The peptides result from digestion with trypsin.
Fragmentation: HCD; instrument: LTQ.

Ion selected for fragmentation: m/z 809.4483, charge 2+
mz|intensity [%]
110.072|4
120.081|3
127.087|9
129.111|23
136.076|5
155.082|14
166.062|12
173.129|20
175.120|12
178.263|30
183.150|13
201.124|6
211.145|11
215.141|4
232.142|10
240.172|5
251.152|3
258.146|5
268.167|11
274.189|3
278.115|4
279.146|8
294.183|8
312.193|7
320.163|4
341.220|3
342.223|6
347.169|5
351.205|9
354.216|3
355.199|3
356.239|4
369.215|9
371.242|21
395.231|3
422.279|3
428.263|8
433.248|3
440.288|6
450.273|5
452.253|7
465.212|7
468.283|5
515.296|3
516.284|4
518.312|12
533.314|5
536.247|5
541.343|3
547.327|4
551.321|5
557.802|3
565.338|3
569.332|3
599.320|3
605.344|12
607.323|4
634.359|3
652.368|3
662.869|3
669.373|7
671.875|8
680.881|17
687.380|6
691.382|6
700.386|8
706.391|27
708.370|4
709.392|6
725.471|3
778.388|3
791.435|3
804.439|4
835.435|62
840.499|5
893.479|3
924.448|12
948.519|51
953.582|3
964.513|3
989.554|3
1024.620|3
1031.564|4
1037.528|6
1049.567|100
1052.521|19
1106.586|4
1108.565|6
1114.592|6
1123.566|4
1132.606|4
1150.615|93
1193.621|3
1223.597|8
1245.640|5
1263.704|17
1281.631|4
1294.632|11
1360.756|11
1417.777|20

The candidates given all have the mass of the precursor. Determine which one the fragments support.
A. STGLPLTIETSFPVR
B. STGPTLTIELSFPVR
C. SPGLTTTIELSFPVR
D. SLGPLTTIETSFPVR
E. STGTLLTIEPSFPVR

SLGPLTTIETSFPVR (D). The b and y ions that match come to 10 for A, 5 for B, 7 for C, 20 for D and 5 for E.

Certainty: 99%
Fragment matches:
120.081 → imm(F)
127.087 → internal GP-28
155.082 → internal GP
173.129 → a2
175.120 → y1
183.150 → internal PL-28
201.124 → b2
211.145 → internal PL
215.141 → internal LT
258.146 → b3
268.167 → internal LGP
274.189 → y2
294.183 → internal PLT-18
312.193 → internal PLT
354.216 → y3-17
355.199 → b4
369.215 → internal GPLT
371.242 → y3
440.288 → a5
450.273 → b5-18
468.283 → b5
516.284 → y9-18^2
518.312 → y4
551.321 → b6-18
569.332 → b6
605.344 → y5
652.368 → b7-18
671.875 → y12-18^2
680.881 → y12^2
700.386 → y13-18^2
706.391 → y6
709.392 → y13^2
835.435 → y7
948.519 → y8
1031.564 → y9-18
1049.567 → y9
1132.606 → y10-18
1150.615 → y10
1263.704 → y11
1360.756 → y12
1417.777 → y13